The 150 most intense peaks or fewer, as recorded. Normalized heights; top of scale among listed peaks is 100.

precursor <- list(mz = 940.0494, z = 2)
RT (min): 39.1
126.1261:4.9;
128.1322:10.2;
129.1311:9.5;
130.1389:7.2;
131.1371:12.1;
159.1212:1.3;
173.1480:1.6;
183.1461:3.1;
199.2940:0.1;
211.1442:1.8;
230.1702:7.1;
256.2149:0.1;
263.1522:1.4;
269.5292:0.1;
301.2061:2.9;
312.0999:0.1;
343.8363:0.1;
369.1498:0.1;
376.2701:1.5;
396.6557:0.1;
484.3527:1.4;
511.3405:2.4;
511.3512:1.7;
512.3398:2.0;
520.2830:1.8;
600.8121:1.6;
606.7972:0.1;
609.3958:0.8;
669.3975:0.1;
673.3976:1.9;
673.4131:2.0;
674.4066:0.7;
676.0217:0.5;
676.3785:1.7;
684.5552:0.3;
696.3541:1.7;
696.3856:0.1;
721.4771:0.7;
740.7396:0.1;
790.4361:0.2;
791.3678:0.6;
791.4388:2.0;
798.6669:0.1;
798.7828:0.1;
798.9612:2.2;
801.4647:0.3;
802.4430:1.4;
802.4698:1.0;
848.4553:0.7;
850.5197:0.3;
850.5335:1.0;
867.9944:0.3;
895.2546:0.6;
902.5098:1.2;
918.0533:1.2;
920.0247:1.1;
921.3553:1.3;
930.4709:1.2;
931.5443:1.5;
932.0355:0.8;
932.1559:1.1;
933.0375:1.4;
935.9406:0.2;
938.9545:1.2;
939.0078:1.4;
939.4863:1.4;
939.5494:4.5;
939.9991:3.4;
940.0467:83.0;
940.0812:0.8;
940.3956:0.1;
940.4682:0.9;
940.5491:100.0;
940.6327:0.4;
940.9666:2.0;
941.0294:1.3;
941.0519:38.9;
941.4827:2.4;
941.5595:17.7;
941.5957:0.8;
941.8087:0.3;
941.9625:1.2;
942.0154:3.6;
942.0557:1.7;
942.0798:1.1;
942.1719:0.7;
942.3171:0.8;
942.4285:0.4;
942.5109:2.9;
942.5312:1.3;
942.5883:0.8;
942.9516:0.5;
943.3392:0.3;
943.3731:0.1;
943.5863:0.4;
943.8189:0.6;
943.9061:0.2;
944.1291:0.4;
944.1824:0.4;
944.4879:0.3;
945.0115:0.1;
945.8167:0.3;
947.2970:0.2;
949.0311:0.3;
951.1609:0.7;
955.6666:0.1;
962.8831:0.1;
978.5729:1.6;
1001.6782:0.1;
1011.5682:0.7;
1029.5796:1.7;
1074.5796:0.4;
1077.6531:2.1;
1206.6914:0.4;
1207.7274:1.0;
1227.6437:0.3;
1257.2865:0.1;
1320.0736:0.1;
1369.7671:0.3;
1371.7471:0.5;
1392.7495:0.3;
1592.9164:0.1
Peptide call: (+229.16)-APIPLEQVEPAEK(+229.16) - 99%
Mods: a TMT 6/10/11-plex tag on the N-terminus and a TMT 6/10/11-plex tag on K13; Molecular formula: C80[13C]8H145N17[15N]2O25; Monoisotopic mass: 1878.0868 Da; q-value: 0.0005
Peak labels:
* 376.2701 = y1+
* 673.4131 = y4+
* 802.4430 = y5+
* 1029.5796 = y7+
* 301.2061 = b1+
* 511.3405 = b3+
* 721.4771 = b5+
* 850.5197 = b6+
* 978.5729 = b7+
* 1077.6531 = b8+
* 1206.6914 = b9+
* 1011.5682 = y7-H2O+
* 676.3785 = y10-NH3++
* 931.5443 = precursor-NH3++
* 940.0467 = precursor++
* 696.3541 = internal-PLEQVE
* 230.1702 = tag ion
* 126.1261 = tag reporter
* 128.1322 = tag reporter
* 129.1311 = tag reporter
* 130.1389 = tag reporter
* 131.1371 = tag reporter

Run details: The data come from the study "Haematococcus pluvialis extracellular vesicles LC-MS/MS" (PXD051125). The study profiles the proteins of extracellular vesicles isolated from the culture medium of the microalga Haematococcus pluvialis at three growth stages (green vegetative motile, green nonmotile, red nonmotile cyst), grown under high light and sodium acetate stress. Two biological replicates per stage were TMT-labelled, pooled, and fractionated by HPLC before LC-MS/MS. Conditions of this sample: organism: Haematococcus pluvialis; material: extracellular vesicles from culture medium; treatment: high light (350 µmol/m2/s) and sodium acetate (45 mM) stress; extract: exosome protein extraction kit, tryptic peptides; method: TMT labelling, HPLC fractionation, LC-MS/MS. The proteins were cleaved with trypsin.